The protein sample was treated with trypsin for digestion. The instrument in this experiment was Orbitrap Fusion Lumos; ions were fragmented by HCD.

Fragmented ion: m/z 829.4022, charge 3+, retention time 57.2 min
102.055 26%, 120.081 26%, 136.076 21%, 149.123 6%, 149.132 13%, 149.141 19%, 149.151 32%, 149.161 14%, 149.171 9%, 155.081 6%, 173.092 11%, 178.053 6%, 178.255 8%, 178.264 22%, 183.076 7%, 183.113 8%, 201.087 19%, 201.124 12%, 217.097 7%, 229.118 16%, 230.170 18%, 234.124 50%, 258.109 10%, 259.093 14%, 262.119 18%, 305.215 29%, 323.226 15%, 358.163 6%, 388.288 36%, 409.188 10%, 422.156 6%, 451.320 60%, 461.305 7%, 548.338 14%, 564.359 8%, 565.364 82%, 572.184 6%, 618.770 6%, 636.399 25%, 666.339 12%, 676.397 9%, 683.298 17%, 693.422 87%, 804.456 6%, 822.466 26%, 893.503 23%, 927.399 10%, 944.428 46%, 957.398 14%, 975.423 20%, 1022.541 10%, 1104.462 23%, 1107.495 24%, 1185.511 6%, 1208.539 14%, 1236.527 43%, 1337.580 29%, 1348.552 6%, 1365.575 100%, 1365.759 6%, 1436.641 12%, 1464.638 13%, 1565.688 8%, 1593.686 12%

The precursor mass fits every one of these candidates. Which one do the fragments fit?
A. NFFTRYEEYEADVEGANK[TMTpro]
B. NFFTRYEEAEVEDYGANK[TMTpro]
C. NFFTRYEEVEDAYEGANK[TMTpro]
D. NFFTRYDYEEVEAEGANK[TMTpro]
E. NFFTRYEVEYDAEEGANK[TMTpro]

D, which is NFFTRYDYEEVEAEGANK[TMTpro].

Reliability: almost certain, 99%
Peak labels: immonium E 102.055; immonium F 120.081; immonium Y 136.076; int(EA-CO) 173.092; int(EA-H2O) 183.076; int(EA) 201.087; int(EV-CO) 201.124; int(EV) 229.118; a2 234.124; int(AEG) 258.109; int(EE) 259.093; b2 262.119; tag ion 305.215; int(EEV) 358.163; b3 409.188; int(YEE) 422.156; y1 451.320; y2-NH3 548.338; y2 565.364; b9++ 618.770; y3 636.399; b5 666.339; y4-NH3 676.397; b10++ 683.298; y4 693.422; y5-H2O 804.456; y5 822.466; y6 893.503; b7-NH3 927.399; b7 944.428; y7 1022.541; b8 1107.495; a9 1208.539; b9 1236.527; a10 1337.580; b10-NH3 1348.552; b10 1365.575; a11 1436.641; b11 1464.638; a12 1565.688; b12 1593.686